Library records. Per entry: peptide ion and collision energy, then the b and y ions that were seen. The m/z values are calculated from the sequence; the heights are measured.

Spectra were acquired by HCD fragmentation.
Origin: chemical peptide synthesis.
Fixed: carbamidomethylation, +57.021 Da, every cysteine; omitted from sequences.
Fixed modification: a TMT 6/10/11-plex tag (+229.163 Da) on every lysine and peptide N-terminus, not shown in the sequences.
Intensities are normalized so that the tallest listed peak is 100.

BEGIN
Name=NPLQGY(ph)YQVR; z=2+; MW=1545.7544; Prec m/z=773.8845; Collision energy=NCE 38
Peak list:
175.119:39 = y(1)+
274.187:9 = y(2)+
344.213:100 = b(1)+
402.246:5 = y(3)+
441.266:10 = b(2)+
554.350:18 = b(3)+
565.309:4 = y(4)+
602.282:2 = y(9)++
682.409:14 = b(4)+
739.430:9 = b(5)+
808.339:2 = y(5)+
865.360:11 = y(6)+
982.460:7 = b(6)+
1145.523:3 = b(7)+
1203.556:20 = y(9)+
1273.582:2 = b(8)+
1372.650:5 = b(9)+
END

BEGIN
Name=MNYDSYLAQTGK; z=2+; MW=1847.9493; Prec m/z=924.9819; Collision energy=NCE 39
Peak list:
361.211:43 = b(1)+
376.276:34 = y(1)+
433.297:52 = y(2)+
475.254:43 = b(2)+
534.345:58 = y(3)+
638.317:17 = b(3)+
662.403:34 = y(4)+
733.441:53 = y(5)+
753.344:100 = b(4)+
840.376:36 = b(5)+
846.525:26 = y(6)+
1003.439:52 = b(6)+
1009.588:11 = y(7)+
1096.620:25 = y(8)+
1116.523:37 = b(7)+
1187.560:31 = b(8)+
1211.647:8 = y(9)+
1315.619:13 = b(9)+
1374.710:5 = y(10)+
1488.753:7 = y(11)+
END

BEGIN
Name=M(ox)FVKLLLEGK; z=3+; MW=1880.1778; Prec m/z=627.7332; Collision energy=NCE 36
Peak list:
376.276:30 = y(1)+
377.206:15 = b(1)+
433.297:79 = y(2)+
490.804:21 = b(4)++
524.274:7 = b(2)+
547.346:30 = b(5)++
562.340:75 = y(3)+
603.888:36 = b(6)++
629.929:34 = y(7)++
660.430:16 = b(7)++
675.424:100 = y(4)+
679.463:26 = y(8)++
724.951:18 = b(8)++
752.997:56 = y(9)++
788.508:51 = y(5)+
901.592:26 = y(6)+
1258.850:3 = y(7)+
1505.917:16 = b(9)+
END

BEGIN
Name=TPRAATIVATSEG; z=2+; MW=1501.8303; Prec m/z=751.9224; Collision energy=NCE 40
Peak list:
205.082:11 = y(2)+
292.114:13 = y(3)+
331.218:30 = b(1)+
393.162:4 = y(4)+
414.250:43 = b(6)++
470.793:74 = b(7)++
520.327:100 = b(8)++
555.845:65 = b(9)++
584.372:23 = b(3)+
606.369:18 = b(10)++
649.885:6 = b(11)++
655.409:2 = b(4)+
714.406:3 = b(12)++
827.494:19 = b(6)+
940.578:30 = b(7)+
1039.646:18 = b(8)+
1110.683:8 = b(9)+
1172.627:7 = y(12)+
END

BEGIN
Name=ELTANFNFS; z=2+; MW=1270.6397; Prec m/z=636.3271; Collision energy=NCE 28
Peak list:
253.118:30 = y(2)+
359.213:5 = b(1)+
367.161:3 = y(3)+
472.297:8 = b(2)+
573.345:25 = b(3)+
644.382:36 = b(4)+
758.425:100 = b(5)+
905.493:38 = b(6)+
1019.536:57 = b(7)+
END

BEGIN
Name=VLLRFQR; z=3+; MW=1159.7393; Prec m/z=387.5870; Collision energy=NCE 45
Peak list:
175.119:53 = y(1)+
303.178:13 = y(2)+
303.677:1 = y(4)++
329.239:100 = b(1)+
356.258:7 = b(4)++
360.219:2 = y(5)++
416.761:3 = y(6)++
442.323:44 = b(2)+
450.246:24 = y(3)+
555.407:8 = b(3)+
END

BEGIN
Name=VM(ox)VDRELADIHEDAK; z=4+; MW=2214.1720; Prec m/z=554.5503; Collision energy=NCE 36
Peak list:
224.160:1 = y(2)++
329.239:4 = b(1)+
376.276:19 = y(1)+
414.229:1 = y(9)+++
414.724:36 = y(5)++
423.739:1 = b(5)++
447.313:34 = y(2)+
471.266:23 = y(6)++
476.274:2 = b(2)+
488.260:2 = b(6)++
508.940:3 = b(11)+++
509.277:4 = y(11)+++
544.802:1 = b(7)++
551.954:2 = b(12)+++
562.340:46 = y(3)+
564.298:2 = y(8)++
575.342:1 = b(3)+
580.321:3 = b(8)++
590.296:4 = b(13)+++
620.840:1 = y(9)++
637.834:100 = b(9)++
685.362:1 = y(10)++
690.369:5 = b(4)+
691.382:62 = y(4)+
694.376:29 = b(10)++
762.906:2 = b(11)++
763.412:1 = y(11)++
828.441:3 = y(5)+
1056.552:2 = y(7)+
1274.661:1 = b(9)+
END

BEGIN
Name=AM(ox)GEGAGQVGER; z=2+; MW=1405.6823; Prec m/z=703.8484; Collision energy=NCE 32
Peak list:
175.119:100 = y(1)+
301.207:60 = b(1)+
448.243:20 = b(2)+
634.307:40 = b(4)+
645.331:20 = y(6)+
762.365:20 = b(6)+
773.390:80 = y(8)+
947.445:40 = b(8)+
959.454:60 = y(10)+
1046.514:40 = b(9)+
1106.490:40 = y(11)+
1232.578:40 = b(11)+
END

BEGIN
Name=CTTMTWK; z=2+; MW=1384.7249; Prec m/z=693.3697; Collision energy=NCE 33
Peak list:
376.276:100 = y(1)+
390.201:80 = b(1)+
491.249:34 = b(2)+
562.355:68 = y(2)+
592.296:46 = b(3)+
663.403:66 = y(3)+
723.337:54 = b(4)+
794.443:44 = y(4)+
824.384:68 = b(5)+
895.491:36 = y(5)+
996.539:50 = y(6)+
1010.464:20 = b(6)+
END

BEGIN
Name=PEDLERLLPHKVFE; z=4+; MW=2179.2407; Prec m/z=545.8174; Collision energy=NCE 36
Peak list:
148.060:3 = y(1)+
295.129:12 = y(2)+
394.197:1 = y(3)+
456.266:4 = b(2)+
456.617:2 = y(9)+++
477.272:48 = b(10)+++
485.264:10 = b(6)++
493.287:5 = y(6)++
537.326:10 = y(11)+++
541.806:33 = b(7)++
571.292:25 = b(3)+
596.357:39 = b(11)+++
598.348:100 = b(8)++
629.380:12 = b(12)+++
646.874:25 = b(9)++
684.377:2 = b(4)+
715.404:4 = b(10)++
751.455:12 = y(4)+
888.514:2 = y(5)+
END

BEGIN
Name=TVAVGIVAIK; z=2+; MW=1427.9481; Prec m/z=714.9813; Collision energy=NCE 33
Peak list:
331.218:64 = b(1)+
376.276:100 = y(1)+
430.286:68 = b(2)+
489.360:40 = y(2)+
501.323:84 = b(3)+
560.397:53 = y(3)+
600.392:66 = b(4)+
657.413:27 = b(5)+
659.465:38 = y(4)+
770.497:27 = b(6)+
772.549:8 = y(5)+
829.571:41 = y(6)+
869.566:16 = b(7)+
928.639:15 = y(7)+
940.603:16 = b(8)+
999.676:14 = y(8)+
1053.687:7 = b(9)+
1098.745:7 = y(9)+
END

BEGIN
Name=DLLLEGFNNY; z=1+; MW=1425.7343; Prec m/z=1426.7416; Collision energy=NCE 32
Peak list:
345.197:32 = b(1)+
410.167:1 = y(3)+
458.281:48 = b(2)+
571.365:100 = b(3)+
684.449:71 = b(4)+
813.492:76 = b(5)+
856.384:1 = y(7)+
870.513:43 = b(6)+
1017.582:21 = b(7)+
1131.625:17 = b(8)+
1245.668:11 = b(9)+
END

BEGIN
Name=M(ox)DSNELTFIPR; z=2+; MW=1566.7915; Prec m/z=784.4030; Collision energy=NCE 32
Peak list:
175.119:30 = y(1)+
272.172:64 = y(2)+
377.206:9 = b(1)+
385.256:13 = y(3)+
492.233:19 = b(2)+
532.324:17 = y(4)+
633.372:12 = y(5)+
693.307:6 = b(4)+
746.456:51 = y(6)+
822.350:20 = b(5)+
875.499:11 = y(7)+
935.434:9 = b(6)+
989.541:20 = y(8)+
1036.482:15 = b(7)+
1076.573:100 = y(9)+
1183.550:17 = b(8)+
1191.600:48 = y(10)+
1296.634:12 = b(9)+
1393.687:5 = b(10)+
END